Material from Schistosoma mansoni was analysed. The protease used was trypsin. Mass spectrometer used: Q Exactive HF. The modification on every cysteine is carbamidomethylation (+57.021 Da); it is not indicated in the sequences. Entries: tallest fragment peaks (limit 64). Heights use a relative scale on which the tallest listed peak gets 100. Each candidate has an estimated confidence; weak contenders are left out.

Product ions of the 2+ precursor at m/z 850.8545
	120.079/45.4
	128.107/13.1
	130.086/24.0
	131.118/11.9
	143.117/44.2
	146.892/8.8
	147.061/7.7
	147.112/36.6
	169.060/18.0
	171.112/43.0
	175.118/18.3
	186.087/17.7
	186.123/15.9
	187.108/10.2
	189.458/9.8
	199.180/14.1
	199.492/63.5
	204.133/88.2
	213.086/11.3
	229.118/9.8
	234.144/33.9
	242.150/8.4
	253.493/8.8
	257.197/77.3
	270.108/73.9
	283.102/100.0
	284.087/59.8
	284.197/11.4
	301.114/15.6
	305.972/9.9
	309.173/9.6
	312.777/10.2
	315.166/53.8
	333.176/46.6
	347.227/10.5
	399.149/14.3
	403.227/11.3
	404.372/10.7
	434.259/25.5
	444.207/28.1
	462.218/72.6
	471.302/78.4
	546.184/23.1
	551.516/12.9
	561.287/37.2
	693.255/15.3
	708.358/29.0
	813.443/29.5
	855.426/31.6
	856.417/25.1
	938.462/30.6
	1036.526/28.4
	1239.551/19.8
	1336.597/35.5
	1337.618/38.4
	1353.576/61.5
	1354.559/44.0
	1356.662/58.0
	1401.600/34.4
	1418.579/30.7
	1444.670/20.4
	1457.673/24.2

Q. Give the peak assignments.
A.
147.112: y(1) +K
204.133: y(2) +G
333.176: y(3) +E
462.218: y(4) +E
561.287: y(5) +V
708.358: y(6) +F
855.426: y(7) +F
186.087: b(2) +QG
301.114: b(3) +D
130.086: y(1)-NH3
186.123: y(2)-H2O
187.108: y(2)-NH3
315.166: y(3)-H2O
444.207: y(4)-H2O
938.462: y(8)-CH4SO
1239.551: y(11)-CH4SO
1336.597: y(12)-CH4SO
169.060: b(2)-NH3
283.102: b(3)-H2O
284.087: b(3)-NH3
270.108: int(GDP)
399.149: int(PGDE)
546.184: int(PGDEM(ox))
693.255: int(PGDEM(ox)F)
120.079: imm F

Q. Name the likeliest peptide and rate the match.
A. QGDPGDEM(ox)FFVEEGK (confidence 99%)

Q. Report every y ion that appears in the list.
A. y1, y2, y3, y4, y5, y6 and y7.

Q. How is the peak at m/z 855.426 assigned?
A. m/z: 855.426 | Ion: y(7) | Description: the last 7 residues (FFVEEGK), charge 1+

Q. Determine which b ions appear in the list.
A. b2 and b3.